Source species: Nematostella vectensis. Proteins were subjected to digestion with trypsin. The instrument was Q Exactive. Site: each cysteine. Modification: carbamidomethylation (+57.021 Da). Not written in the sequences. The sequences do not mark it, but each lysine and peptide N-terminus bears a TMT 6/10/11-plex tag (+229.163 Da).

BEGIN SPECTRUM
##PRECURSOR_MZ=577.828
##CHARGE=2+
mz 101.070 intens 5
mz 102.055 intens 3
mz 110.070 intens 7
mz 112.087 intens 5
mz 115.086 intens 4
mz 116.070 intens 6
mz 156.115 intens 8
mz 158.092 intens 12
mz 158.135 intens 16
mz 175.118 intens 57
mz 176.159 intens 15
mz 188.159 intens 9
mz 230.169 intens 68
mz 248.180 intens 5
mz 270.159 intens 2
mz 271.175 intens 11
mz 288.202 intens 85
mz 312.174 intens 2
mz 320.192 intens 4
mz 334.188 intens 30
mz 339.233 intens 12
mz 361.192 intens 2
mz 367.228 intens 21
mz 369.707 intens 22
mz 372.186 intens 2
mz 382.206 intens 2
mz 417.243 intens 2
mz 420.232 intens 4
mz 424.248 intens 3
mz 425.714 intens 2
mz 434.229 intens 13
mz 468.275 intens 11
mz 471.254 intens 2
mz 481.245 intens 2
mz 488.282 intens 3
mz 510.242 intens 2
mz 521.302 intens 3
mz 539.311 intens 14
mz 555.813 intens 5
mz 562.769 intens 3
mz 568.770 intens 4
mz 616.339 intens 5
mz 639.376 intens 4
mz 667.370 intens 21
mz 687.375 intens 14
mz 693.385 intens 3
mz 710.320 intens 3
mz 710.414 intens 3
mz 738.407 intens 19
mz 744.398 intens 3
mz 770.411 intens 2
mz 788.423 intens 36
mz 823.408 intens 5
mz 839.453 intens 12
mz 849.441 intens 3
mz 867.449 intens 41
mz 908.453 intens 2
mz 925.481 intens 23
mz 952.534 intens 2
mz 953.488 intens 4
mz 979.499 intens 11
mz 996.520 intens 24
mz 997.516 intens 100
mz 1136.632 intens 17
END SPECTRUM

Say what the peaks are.
175.118 y1, 288.202 y2, 417.243 y3, 488.282 y4, 616.339 y5, 687.375 y6, 788.423 y7, 367.228 b1, 468.275 b2, 539.311 b3, 667.370 b4, 334.188 b4++, 738.407 b5, 369.707 b5++, 867.449 b6, 434.229 b6++, 158.092 y1-NH3, 271.175 y2-NH3, 471.254 y4-NH3, 770.411 y7-H2O, 521.302 b3-H2O, 361.192 b5-NH3++, 849.441 b6-H2O, 425.714 b6-NH3++, 339.233 a1, 639.376 a4, 710.414 a5, 839.453 a6, 372.186 TAQA internal, 101.070 imm Q, 102.055 imm E, 110.070 imm H, 112.087 imm R-NH3, 230.169 whole tag

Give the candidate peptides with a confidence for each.
HTAQAEIR
Confidence: 99%

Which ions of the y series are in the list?
y1, y2, y3, y4, y5, y6 and y7.

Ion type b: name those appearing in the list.
b1, b2, b3, b4, b5 and b6.

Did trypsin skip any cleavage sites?
No.

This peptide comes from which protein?
Cadherin 1 (A0A4Y6A8A5), residues 2866 to 2873; the same sequence is also encoded elsewhere (other genes: 1).